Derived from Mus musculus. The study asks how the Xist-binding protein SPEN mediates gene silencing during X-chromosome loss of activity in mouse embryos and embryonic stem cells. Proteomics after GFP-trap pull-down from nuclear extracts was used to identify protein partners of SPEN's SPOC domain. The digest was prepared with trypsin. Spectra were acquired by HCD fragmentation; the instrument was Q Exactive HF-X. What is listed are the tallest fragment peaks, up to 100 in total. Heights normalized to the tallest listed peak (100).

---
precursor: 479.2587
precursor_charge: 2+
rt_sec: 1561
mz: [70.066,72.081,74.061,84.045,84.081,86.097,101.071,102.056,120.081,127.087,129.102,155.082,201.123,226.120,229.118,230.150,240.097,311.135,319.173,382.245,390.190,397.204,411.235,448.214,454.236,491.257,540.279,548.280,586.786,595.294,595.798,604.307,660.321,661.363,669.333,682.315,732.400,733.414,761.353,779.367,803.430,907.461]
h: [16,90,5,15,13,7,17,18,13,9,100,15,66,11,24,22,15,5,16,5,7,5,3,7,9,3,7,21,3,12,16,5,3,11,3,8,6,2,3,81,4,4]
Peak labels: y3 319.173; y5 491.257; y6 548.280; y7 661.363; y8 732.400; y9 803.430; b2 155.082; b3 226.120; a2 127.087; imm P 70.066; imm T 74.061; imm L/I 86.097
Peptide candidates:
1) GPAALGATGSR, probability 99%
Modifications: none
Elemental formula: C39H68N14O14
Precursor mass error: -1.1 ppm
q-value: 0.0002
Organism: Mus musculus
Observed mass: 956.503 Da
Likely also present: VEQATKPSFESGR, charge 3, m/z 479.24; its peaks: b2 229.118; y4 448.214; y6 682.315; y7 779.367; y8 907.461